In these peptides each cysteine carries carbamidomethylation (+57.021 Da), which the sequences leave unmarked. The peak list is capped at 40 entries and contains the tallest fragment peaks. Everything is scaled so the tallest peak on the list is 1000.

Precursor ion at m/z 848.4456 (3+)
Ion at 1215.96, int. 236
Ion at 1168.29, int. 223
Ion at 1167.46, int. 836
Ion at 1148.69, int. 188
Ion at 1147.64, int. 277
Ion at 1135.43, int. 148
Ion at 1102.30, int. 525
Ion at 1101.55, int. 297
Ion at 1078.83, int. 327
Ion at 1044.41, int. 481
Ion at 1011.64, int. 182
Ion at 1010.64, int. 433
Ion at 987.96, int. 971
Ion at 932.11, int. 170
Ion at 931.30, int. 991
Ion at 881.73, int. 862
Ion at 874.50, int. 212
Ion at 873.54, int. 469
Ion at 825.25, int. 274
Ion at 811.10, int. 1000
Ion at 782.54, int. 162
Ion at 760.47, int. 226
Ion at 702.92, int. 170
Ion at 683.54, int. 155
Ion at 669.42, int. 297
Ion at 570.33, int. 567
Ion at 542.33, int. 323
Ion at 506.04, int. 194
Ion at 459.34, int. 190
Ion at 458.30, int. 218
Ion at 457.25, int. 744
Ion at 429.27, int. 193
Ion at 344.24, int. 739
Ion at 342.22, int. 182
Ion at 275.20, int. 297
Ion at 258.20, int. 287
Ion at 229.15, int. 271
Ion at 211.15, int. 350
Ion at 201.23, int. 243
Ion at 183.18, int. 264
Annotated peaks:
275.20 → y2+
459.34 → y4+
873.54 → y9+
1010.64 → y10+
1147.64 → y11+
702.92 → y13++
760.47 → y14++
825.25 → y15++
881.73 → y16++
931.30 → y17++
987.96 → y18++
1044.41 → y19++
1101.55 → y20++
1167.46 → y21++
1215.96 → y22++
811.10 → y22+++
211.15 → b2+
342.22 → b3+
457.25 → b4+
229.15 → b4++
570.33 → b5+
683.54 → b6+
782.54 → b7+
1078.83 → b20++
1135.43 → b21++
258.20 → y2-NH3+
183.18 → a2+
429.27 → a4+
542.33 → a5+
506.04 → y10++ or b13-H2O+++
458.30 → b4+ iso1
874.50 → y9+ iso1
1011.64 → y10+ iso1
1148.69 → y11+ iso1
ID: LPMDLLVLEDEKHHGAQSAALQK (0.99)
PTMs: none
Elemental formula: C111H183N31O35S
Calculated monoisotopic mass: 2542.3214 Da
Precursor mass error: -2.5 ppm
Cleavages seen: 16 of 22
Protein match: Ankyrin repeat domain-containing protein 2 (ANKRD2, Q9GZV1)
Residues: 66-88
Taxon: Homo sapiens
Observed mass: 2542.315 Da
Residues the ladder does not order: E11-K12, G15-A19, Q22-K23

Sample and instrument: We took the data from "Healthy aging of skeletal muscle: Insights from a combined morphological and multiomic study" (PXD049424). Species: Homo sapiens. Label-free proteomic profiling of healthy human skeletal muscle biopsies from two groups, to describe molecular differences in muscle under physiological conditions. The proteomes of the two groups were compared as part of a combined morphological, transcriptomic and proteomic study. Sample details: material: skeletal muscle biopsy; clinical group: healthy (no neuromuscular disorder); extract: whole tissue protein lysate, tryptic digest. Enzymatic digestion was performed using trypsin. Spectra were acquired by HCD fragmentation; the instrument was Orbitrap Fusion Lumos. Fragment m/z values are accurate only to about 0.5.